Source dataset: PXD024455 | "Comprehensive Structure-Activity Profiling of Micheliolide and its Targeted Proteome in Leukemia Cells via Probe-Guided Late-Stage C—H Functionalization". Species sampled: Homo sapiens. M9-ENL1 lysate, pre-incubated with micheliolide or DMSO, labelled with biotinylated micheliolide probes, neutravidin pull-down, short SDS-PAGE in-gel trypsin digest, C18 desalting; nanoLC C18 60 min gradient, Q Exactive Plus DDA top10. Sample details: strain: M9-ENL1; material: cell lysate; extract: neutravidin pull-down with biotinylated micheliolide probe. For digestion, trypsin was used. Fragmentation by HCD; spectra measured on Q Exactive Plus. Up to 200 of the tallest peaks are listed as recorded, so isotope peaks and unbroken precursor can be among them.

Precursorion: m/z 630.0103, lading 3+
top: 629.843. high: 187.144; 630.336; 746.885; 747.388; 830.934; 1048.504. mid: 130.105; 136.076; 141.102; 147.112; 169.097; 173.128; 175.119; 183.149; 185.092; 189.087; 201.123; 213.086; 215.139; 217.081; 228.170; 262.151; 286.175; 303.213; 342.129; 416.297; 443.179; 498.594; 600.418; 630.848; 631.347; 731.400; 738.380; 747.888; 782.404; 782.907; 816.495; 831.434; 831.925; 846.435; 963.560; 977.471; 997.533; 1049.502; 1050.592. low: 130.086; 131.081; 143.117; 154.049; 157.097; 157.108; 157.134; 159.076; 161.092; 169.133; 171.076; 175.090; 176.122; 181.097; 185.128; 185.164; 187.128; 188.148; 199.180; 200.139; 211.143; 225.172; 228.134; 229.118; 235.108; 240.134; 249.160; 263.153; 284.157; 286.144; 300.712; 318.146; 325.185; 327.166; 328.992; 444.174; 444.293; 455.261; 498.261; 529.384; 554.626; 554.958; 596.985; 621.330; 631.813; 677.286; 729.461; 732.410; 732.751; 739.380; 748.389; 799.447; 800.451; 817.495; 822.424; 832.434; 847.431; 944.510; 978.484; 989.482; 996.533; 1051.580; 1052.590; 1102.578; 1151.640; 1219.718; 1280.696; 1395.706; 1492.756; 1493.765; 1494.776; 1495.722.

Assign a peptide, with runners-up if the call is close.
VKPAPDETSFSEALLKR (99%)

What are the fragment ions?
y1+ at 175.119, y2+ at 303.213, y3+ at 416.297, y4+ at 529.384, y5+ at 600.418, y5++ at 300.712, y6+ at 729.461, y7+ at 816.495, y8+ at 963.560, y9+ at 1050.592, y10+ at 1151.640, y12+ at 1395.706, y13+ at 1492.756, y13++ at 746.885, y14++ at 782.404, y15++ at 830.934, y16+++ at 596.985, b2+ at 228.170, y1-H2O+ at 157.108, y3-NH3++ at 200.139, y15-NH3++ at 822.424, b2-NH3+ at 211.143, parent++ at 944.510, internal-PDE at 342.129, internal-PDET at 443.179, y1+ isotope at 176.122, y13++ isotope at 747.388, y13++ 2nd isotope at 747.888, y13++ 3rd isotope at 748.389, y14++ isotope at 782.907, y7+ isotope at 817.495, y15++ isotope at 831.434, y13+ isotope at 1493.765, y13+ 2nd isotope at 1494.776